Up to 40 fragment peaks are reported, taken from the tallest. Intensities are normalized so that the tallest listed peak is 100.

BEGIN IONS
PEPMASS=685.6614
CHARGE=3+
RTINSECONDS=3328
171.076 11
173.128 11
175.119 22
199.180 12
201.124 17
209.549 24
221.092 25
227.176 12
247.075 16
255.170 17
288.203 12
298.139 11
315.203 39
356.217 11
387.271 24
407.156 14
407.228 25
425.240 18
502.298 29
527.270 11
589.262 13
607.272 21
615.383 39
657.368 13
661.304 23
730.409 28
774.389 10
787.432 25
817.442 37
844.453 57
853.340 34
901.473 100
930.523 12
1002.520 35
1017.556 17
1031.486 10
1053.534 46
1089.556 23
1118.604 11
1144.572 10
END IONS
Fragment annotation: y1 175.119, y2 288.203, y3 387.271, y4 502.298, y5 615.383, y6 730.409, y7 787.432, y8 844.453, y9 901.473, y10 1002.520, y11 1089.556, y15 2+ 774.389, b2 221.092, b4 407.156, b6 607.272, b8 853.340, b6-H2O 589.262, int(TV-CO) 173.128, int(TV) 201.124, int(MD) 247.075
Peptide call: YGADTVMDLSTGGGDLDVIR (prob. 99%)
Elemental formula: C86H139N23O33S
Precursor mass error: -0.1 ppm
Explained intensity: 60%
Cleavages seen: 16 of 19
Source protein: Phosphomethylpyrimidine synthase (thiC, Q55894)
Stretches of unproven order: Y1-G2, A3-D4, M7-D8

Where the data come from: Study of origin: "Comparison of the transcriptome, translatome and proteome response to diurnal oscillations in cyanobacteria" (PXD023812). Organism: Synechocystis sp. PCC 6803 substr. GT-I. Experimental condition: strain: PCC 6803 substrain GT-I; material: cells; medium: BG-11; setting: turbidostat photobioreactor, artificial day-night light regime, 7% CO2. Peptides were produced with trypsin as the protease. Measured on Q Exactive HF (HCD).